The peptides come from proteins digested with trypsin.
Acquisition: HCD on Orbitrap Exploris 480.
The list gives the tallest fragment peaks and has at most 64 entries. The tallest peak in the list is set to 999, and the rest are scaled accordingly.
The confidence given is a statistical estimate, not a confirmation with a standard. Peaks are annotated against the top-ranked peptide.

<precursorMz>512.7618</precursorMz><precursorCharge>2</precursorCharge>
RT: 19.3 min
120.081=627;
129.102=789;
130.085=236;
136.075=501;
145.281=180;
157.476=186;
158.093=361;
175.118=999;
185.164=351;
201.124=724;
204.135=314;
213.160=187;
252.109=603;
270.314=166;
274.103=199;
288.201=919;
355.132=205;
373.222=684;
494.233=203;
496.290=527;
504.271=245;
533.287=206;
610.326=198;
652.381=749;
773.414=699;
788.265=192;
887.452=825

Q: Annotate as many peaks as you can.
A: y1 at 175.118, y2 at 288.201, y7 at 773.414, y8 at 887.452, b2 at 252.109, y1-NH3 at 158.093

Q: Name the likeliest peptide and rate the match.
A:
1. HNALADDLR - 98%

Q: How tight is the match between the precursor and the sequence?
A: The theoretical m/z is 512.7622, which gives an error of -0.7 ppm.

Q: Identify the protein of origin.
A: Ubiquitin-conjugating enzyme E2 J2 (ubc-15, A0A1T5HUK0), residues 392 to 400.

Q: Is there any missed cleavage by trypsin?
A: Missed cleavages: none.

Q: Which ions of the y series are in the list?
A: y1, y2, y7 and y8.